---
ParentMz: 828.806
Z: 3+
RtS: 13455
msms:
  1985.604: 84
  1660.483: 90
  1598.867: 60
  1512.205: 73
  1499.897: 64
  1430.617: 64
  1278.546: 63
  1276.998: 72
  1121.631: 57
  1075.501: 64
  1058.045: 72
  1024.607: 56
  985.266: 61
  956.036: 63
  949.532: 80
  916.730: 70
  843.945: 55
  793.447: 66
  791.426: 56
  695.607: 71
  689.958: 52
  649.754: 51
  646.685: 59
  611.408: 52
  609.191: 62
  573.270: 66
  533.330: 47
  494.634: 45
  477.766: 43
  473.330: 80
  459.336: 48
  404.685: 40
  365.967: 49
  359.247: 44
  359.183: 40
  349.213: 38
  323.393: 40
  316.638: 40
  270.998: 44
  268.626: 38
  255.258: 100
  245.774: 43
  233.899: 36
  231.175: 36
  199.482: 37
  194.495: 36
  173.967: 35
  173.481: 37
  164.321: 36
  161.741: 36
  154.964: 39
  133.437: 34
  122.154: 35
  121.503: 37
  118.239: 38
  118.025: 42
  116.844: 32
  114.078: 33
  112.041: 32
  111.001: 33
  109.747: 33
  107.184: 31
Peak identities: 473.330 y2 +PK(tmt); 533.330 b3 +(tmt)-GFV; 793.447 b5 +PY; 949.532 b7 +VG; 359.247 y1-17
Putative peptide: (tmt)-GFVPYVGIVTILMNDYPK(tmt)
Reliability: 0.60
Other candidates: anything else, 0.40

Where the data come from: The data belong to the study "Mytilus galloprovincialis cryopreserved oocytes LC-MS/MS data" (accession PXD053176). The sample was obtained from Mytilus galloprovincialis. The study tests how two cryoprotectants, dimethyl sulfoxide and ethylene glycol, affect Mediterranean mussel oocytes, either alone with flash freezing or followed by monitored slow freezing, against seawater controls. Oocytes from four females were split into five treatments. The 20 samples were TMT-labelled and pooled, so each run holds a mix of conditions. The peptides result from digestion with trypsin. Instrument | LTQ Orbitrap Elite.